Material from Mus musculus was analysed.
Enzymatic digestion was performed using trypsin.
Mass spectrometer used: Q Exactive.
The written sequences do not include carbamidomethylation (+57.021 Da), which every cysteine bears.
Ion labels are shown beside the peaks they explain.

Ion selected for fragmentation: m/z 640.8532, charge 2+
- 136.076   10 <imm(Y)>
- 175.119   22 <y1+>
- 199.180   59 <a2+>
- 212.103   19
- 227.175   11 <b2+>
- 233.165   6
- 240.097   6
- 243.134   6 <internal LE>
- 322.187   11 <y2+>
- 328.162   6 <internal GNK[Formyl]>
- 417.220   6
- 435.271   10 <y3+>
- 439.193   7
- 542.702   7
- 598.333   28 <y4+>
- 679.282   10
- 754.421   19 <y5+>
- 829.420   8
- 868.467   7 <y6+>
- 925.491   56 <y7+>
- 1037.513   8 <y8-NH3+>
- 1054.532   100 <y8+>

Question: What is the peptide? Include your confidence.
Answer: LLEGNK[Formyl]YIFR - 0.90